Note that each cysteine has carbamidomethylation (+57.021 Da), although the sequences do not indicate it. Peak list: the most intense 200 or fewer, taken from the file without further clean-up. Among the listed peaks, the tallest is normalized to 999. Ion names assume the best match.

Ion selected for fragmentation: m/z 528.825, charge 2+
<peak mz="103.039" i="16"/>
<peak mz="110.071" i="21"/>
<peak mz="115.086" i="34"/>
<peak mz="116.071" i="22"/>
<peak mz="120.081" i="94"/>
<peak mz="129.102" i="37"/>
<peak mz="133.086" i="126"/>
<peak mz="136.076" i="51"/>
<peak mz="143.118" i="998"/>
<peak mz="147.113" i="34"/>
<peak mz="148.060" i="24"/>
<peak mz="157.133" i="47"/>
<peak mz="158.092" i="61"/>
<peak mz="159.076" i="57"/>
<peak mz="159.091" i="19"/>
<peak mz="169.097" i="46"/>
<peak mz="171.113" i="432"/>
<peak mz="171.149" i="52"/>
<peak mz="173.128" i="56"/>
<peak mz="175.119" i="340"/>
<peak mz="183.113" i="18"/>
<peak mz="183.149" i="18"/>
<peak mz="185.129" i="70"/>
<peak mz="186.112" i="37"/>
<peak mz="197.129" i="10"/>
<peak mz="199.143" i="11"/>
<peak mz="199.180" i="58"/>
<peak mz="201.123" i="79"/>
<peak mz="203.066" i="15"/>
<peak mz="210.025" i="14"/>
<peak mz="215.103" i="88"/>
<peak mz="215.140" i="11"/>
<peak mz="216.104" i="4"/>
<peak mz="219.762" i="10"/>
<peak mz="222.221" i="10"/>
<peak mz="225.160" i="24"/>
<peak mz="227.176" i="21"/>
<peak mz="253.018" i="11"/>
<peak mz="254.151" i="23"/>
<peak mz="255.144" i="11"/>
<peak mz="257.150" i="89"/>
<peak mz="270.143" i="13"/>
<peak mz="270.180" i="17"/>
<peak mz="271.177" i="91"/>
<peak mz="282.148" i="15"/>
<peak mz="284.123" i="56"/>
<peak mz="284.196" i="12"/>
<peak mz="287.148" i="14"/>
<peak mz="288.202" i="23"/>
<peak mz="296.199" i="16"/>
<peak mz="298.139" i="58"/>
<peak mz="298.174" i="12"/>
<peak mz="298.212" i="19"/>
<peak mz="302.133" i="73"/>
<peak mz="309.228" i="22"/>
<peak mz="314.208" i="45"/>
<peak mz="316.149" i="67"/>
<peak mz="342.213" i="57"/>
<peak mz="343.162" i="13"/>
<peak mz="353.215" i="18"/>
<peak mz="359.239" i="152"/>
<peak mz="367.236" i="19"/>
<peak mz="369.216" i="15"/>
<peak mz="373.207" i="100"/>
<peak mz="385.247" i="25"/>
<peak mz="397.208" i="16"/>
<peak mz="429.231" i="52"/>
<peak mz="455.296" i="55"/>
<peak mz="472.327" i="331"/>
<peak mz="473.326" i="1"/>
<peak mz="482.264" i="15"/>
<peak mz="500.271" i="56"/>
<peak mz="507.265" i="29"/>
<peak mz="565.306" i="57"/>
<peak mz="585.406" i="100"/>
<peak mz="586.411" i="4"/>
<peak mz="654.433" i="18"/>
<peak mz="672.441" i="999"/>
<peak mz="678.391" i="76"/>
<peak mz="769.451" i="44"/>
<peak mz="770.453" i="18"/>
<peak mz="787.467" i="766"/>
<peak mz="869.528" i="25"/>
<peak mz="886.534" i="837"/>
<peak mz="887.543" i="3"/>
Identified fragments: 175.12 = y1; 288.20 = y2; 359.24 = y3; 472.33 = y4; 585.41 = y5; 672.44 = y6; 787.47 = y7; 886.53 = y8; 171.11 = b2; 270.18 = b3; 769.45 = b8; 158.09 = y1-NH3; 271.18 = y2-NH3; 342.21 = y3-NH3; 455.30 = y4-NH3; 654.43 = y6-H2O; 143.12 = a2; 157.13 = int(LA-CO); 171.15 = int(VV-CO); 173.13 = int(SI-CO); 183.11 = int(SI-H2O); 185.13 = int(LA); 199.14 = int(VV); 199.18 = int(IL-CO); 201.12 = int(SI); 203.07 = int(DS); 215.10 = int(VD); 227.18 = int(IL); 284.12 = int(VDS-H2O); 296.20 = int(SIL-H2O); 298.14 = int(DSI-H2O); 298.21 = int(ILA); 302.13 = int(VDS); 314.21 = int(SIL); 316.15 = int(DSI); 385.25 = int(SILA); 429.23 = int(DSIL); 216.10 = int(VD) isotope; 473.33 = y4 isotope; 586.41 = y5 isotope; 770.45 = b8 isotope; 887.54 = y8 isotope
Best candidate: AVVDSILAIR
Chance of being right: 0.99
PTMs: none; Monoisotopic mass: 1055.6339 Da; Share of listed intensity explained: 82%; Backbone bonds with an ion: 8 of 9; Precursor neutral mass: 1055.635 Da; Termini: one end was not made by the enzyme

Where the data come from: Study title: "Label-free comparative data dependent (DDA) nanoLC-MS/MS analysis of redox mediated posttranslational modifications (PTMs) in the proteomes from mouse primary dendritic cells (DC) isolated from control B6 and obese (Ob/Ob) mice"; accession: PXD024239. The material is from Mus musculus. The proteins were cleaved with trypsin. MS instrument: Q Exactive HF.